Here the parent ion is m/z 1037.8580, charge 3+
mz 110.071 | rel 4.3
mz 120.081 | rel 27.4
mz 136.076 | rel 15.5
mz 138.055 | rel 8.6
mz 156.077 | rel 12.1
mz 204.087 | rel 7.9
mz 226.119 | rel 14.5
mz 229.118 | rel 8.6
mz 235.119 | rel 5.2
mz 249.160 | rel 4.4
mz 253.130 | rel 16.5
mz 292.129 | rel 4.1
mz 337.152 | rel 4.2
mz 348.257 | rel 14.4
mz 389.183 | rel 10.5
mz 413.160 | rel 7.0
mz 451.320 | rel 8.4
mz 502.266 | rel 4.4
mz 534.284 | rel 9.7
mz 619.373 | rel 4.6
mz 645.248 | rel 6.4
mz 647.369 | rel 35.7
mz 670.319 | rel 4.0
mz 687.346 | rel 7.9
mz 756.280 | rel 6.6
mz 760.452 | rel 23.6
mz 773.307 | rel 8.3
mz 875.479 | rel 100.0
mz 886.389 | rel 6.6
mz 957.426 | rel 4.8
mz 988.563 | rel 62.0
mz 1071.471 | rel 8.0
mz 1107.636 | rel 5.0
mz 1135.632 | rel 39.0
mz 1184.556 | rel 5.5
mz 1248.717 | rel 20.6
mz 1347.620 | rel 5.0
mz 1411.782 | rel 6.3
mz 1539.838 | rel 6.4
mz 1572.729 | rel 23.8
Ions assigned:
b5+	875.479
b6+	988.563
b7+	1135.632
b3+	647.369
Imm-F	120.081
y13+	1572.729
b4+	760.452
b8+	1248.717
y2+	253.130
Imm-Y	136.076
internal-QP	226.119
y1+	156.077
internal-YQP	389.183
b2+	534.284
internal-ID	229.118
y6+	773.307
y9+	1071.471
internal-PQYLNA	687.346
y3+	413.160
y7+	886.389
y6-NH3+	756.280
y5+	645.248
b10+	1539.838
b9+	1411.782
y10+	1184.556
y2-H2O+	235.119
a7+	1107.636
y11+	1347.620
y8+	957.426
a3+	619.373
internal-LYQP	502.266
Imm-H	110.071
internal-YQ	292.129
Suggested sequence: (tmtpro)-DNIIDLFLYQPQYLNAIQTMC(cam)PH (firm, 99%)
Calculated mass: 3110.5530 Da
Mass error: -0.3 ppm
Cleavages seen: 19 of 22
Protein match: Eukaryotic translation initiation factor 3 subunit E (Eif3e, Q641X8)
Protein's organism: Rattus norvegicus
Termini: one end was not made by the enzyme
Residues whose order the peaks leave open: D1-N2, P11-Q12, T19-M20

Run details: Sample organism: Rattus norvegicus. Sample details: material: hippocampus; time: aged (70 weeks old at start); tmt mix: ethanol gavage and water gavage rats; fraction: 14. The proteins were cleaved with trypsin. Spectra from Q Exactive HF.